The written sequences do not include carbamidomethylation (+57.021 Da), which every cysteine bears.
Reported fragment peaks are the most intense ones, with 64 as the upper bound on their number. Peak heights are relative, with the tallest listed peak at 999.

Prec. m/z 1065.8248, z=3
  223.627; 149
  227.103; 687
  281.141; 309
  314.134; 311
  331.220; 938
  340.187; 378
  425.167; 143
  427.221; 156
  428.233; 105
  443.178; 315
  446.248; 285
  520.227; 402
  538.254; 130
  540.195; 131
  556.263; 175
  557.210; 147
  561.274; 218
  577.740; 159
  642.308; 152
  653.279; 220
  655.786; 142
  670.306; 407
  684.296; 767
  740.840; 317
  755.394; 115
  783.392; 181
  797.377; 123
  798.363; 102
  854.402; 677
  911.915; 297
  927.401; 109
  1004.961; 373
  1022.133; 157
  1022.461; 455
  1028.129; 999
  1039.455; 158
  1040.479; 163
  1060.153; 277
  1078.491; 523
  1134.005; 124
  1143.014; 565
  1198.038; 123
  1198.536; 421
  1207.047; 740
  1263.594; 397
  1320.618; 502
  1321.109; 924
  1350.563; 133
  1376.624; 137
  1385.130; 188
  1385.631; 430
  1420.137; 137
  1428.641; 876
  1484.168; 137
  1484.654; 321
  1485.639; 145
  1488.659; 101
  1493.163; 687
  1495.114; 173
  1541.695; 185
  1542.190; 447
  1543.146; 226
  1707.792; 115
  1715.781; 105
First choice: LPESENLQEFWDNLIGGVDM(+31.99)VTDDDRR
Match probability: 80%
Alternatives: another sequence or form (prob. 20%)
Explained peaks:
  223.627; 149 = y3++
  227.103; 687 = internal PE
  281.141; 309 = y4++
  314.134; 311 = internal PES
  331.220; 938 = y2
  340.187; 378 = b3
  425.167; 143 = none
  427.221; 156 = b4
  428.233; 105 = y3-H2O
  443.178; 315 = internal PESE
  446.248; 285 = y3
  520.227; 402 = y8++
  538.254; 130 = b5-H2O
  540.195; 131 = none
  556.263; 175 = b5
  557.210; 147 = none
  561.274; 218 = y4
  577.740; 159 = y9++
  642.308; 152 = a6
  653.279; 220 = b6-NH3
  655.786; 142 = y11++
  670.306; 407 = b6
  684.296; 767 = y12++
  740.840; 317 = y13++
  755.394; 115 = a7
  783.392; 181 = b7
  797.377; 123 = y14++
  798.363; 102 = none
  854.402; 677 = y15++
  911.915; 297 = y16++
  927.401; 109 = none
  1004.961; 373 = y17++
  1022.133; 157 = none
  1022.461; 455 = none
  1028.129; 999 = y26+++
  1039.455; 158 = y8
  1040.479; 163 = b9
  1060.153; 277 = prec-NH3+++
  1078.491; 523 = y18++
  1134.005; 124 = y19-H2O++
  1143.014; 565 = y19++
  1198.038; 123 = y20-H2O++
  1198.536; 421 = y20-NH3++
  1207.047; 740 = y20++
  1263.594; 397 = y21++
  1320.618; 502 = y22++
  1321.109; 924 = y22++ M+1
  1350.563; 133 = y12-NH3
  1376.624; 137 = y23-NH3++
  1385.130; 188 = y23++
  1385.631; 430 = y23++ M+1
  1420.137; 137 = y24-NH3++
  1428.641; 876 = y24++
  1484.168; 137 = y25-H2O++
  1484.654; 321 = y25-NH3++
  1485.639; 145 = none
  1488.659; 101 = b12
  1493.163; 687 = y25++
  1495.114; 173 = none
  1541.695; 185 = y26++
  1542.190; 447 = y26++ M+1
  1543.146; 226 = none
  1707.792; 115 = y15
  1715.781; 105 = b14

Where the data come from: Sample species: Homo sapiens. The proteins were cleaved with trypsin. The instrument in this experiment was Q Exactive Plus; ions were fragmented by HCD.